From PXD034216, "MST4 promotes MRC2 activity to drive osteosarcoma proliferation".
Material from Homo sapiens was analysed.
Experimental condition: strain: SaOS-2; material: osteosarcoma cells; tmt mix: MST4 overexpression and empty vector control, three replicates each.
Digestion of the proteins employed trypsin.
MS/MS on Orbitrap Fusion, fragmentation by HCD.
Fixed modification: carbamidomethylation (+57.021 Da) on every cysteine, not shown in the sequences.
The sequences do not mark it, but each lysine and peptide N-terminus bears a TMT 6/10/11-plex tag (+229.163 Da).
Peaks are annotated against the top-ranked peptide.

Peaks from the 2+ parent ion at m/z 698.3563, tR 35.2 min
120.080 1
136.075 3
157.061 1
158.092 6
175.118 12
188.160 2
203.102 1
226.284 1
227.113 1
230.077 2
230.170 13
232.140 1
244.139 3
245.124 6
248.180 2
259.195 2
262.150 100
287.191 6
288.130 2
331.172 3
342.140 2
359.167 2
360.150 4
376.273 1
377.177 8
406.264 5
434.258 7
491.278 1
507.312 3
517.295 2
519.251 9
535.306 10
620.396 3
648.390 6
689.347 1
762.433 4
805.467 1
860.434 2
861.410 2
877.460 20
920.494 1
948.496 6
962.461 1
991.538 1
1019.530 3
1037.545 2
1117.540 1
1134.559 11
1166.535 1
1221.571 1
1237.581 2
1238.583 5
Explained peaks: 262.150 is y2; 877.460 is b6; 230.170 is whole tag; 175.118 is y1; 1134.559 is b9; 535.306 is b3; 519.251 is y5; 377.177 is y3; 434.258 is b2; 245.124 is y2-NH3; 158.092 is y1-NH3; 287.191 is b1; 648.390 is b4; 948.496 is b7; 406.264 is a2; 360.150 is y3-NH3; 762.433 is b5; 1019.530 is b8; 507.312 is a3; 620.396 is a4; 244.139 is y2-H2O; 359.167 is y3-H2O; 259.195 is a1; 517.295 is b3-H2O; 861.410 is y8; 230.077 is int. ND; 860.434 is b6-NH3; 120.080 is imm F; 1117.540 is b9-NH3; 689.347 is parent-H2O^2; 991.538 is a8
Potential peptides: {"GFTLNDAAN[Deamidated]SR": 0.99}
Modifications: deamidation on N9
Formula: C56[13C]4H95N16[15N]O21
Precursor error: -0.9 ppm
Intensity explained: 87%
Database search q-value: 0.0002
Protein: Leucine-rich PPR motif-containing protein, mitochondrial (LRPPRC, P42704)
Taxon: Homo sapiens
Precursor neutral mass: 1394.698 Da